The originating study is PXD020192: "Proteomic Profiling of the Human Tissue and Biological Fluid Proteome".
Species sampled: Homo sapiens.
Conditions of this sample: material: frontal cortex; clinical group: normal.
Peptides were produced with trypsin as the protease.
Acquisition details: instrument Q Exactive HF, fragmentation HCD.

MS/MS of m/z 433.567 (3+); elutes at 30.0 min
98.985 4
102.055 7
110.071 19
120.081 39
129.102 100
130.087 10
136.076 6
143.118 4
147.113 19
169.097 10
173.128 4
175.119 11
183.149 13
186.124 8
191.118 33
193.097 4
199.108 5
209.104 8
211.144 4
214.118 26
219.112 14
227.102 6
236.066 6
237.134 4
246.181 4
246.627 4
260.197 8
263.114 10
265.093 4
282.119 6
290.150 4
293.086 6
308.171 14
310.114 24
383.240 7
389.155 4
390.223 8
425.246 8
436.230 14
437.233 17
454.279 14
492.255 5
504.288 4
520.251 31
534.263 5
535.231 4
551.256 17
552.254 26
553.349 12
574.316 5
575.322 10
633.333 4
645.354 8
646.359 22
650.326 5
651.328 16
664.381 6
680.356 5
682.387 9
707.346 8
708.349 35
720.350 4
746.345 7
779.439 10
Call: DH(+57.02)PLPEVAHVK, 35% / (+57.02)-DHPLPEVAHVK, 35% / another sequence or form, 30%
The peaks do not settle the modification site.
Ion assignments under the best match: y(1) +K = 147.113 | y(2) +V = 246.181 | y(3) +H = 383.240 | y(4) +A = 454.279 | y(5) +V = 553.349 | y(6) +E = 682.387 | y(7) +P = 779.439 | y(7)^2+ = 390.223 | b(2) +DH(+57.02) = 310.114 | b(4) +PL = 520.251 | b(6) +PE = 746.345 | y(1)-H2O = 129.102 | y(1)-NH3 = 130.087 | y(6)-H2O = 664.381 | b(3)-H2O = 389.155 | a(2) = 282.119 | a(4) = 492.255 | internal VAH = 308.171 | internal PEVAH = 534.263 | internal PEVAHV = 633.333 | imm E = 102.055 | imm H = 110.071